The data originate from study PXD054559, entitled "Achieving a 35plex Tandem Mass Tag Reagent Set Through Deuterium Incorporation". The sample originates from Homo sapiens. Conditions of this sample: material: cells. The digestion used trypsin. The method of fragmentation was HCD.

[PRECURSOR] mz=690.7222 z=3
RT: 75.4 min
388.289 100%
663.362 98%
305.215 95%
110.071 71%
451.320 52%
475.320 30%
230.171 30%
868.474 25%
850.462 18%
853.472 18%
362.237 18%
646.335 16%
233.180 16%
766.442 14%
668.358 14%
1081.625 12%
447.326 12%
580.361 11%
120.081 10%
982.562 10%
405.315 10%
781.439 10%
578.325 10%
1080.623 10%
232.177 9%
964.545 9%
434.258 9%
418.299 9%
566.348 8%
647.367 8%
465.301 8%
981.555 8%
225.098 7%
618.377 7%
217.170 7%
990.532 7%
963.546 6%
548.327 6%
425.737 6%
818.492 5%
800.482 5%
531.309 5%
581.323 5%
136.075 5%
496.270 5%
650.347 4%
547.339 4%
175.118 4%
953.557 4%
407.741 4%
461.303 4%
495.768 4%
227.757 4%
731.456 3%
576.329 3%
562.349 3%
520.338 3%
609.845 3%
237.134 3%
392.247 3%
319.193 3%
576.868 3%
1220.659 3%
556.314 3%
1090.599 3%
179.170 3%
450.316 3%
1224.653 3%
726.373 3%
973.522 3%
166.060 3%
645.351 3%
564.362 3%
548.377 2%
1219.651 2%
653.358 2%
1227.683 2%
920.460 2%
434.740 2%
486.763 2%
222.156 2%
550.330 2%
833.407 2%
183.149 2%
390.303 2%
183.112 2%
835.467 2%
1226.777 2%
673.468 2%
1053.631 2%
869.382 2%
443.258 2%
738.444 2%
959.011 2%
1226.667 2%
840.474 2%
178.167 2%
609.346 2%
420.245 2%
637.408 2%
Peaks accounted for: 451.32 = y1, 580.36 = y2, 766.44 = y3, 853.47 = y4, 990.53 = y5, 495.77 = y5++, 434.26 = b1, 581.32 = b2, 668.36 = b3, 781.44 = b4, 868.47 = b5, 981.56 = b6, 1080.62 = b7, 609.35 = b8++, 562.35 = y2-H2O, 835.47 = y4-H2O, 486.76 = y5-H2O++, 650.35 = b3-H2O, 850.46 = b5-H2O, 963.55 = b6-H2O, 840.47 = a5, 953.56 = a6, 110.07 = imm. H, 120.08 = imm. F, 305.22 = intact tag, 1081.63 = b7 isotope
Peptide matches: {"[TMTpro]-EFSLSIVHSWEK[TMTpro]": "99%"}
Monoisotopic mass: 2069.1443 Da
Mass error: +0.2 ppm
Share of listed intensity explained: 42%
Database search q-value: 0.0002
From protein: Peroxisomal ATPase PEX1 (PEX1, O43933)
Residues: 498-509
Taxon: Homo sapiens
Residues the ladder does not order: none